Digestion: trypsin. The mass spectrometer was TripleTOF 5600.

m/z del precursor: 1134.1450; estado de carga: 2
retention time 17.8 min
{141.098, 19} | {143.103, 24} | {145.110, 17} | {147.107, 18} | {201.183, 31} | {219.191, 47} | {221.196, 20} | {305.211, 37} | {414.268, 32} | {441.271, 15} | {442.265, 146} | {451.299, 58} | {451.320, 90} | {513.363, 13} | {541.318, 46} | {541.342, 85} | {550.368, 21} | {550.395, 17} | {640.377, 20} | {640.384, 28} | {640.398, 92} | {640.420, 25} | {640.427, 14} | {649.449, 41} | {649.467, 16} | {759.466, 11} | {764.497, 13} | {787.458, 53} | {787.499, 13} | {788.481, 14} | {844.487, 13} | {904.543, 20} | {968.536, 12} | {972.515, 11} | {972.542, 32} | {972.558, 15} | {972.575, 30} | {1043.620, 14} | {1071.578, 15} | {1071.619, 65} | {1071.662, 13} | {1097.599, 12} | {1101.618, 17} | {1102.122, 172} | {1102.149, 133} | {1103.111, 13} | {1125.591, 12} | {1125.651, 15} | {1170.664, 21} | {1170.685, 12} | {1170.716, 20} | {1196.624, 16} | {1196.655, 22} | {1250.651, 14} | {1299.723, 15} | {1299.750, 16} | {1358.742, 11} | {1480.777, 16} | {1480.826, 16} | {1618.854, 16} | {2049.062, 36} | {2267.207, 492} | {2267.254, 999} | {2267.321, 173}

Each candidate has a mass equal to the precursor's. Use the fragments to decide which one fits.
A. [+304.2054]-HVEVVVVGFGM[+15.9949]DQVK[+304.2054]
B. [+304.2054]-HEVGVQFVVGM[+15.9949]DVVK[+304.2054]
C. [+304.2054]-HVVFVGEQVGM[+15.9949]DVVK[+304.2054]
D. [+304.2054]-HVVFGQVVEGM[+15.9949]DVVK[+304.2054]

It's D: [+304.2054]-HVVFGQVVEGM[+15.9949]DVVK[+304.2054]. b and y ions matched in the spectrum: 4 for A, 7 for B, 9 for C and 15 for D.

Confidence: secure, 99%
Labelled peaks: 2267.254 prec, 442.265 b1, 640.398 b3, 451.320 y1, 541.342 b2, 1071.619 b7, 787.458 b4, 649.449 y3, 305.211 tag ion, 414.268 a1, 1196.655 y8, 550.395 y2, 1480.777 y11, 972.558 b6, 1299.723 b9, 1043.620 a7, 844.487 b5, 968.536 y6, 1097.599 y7, 1170.685 b8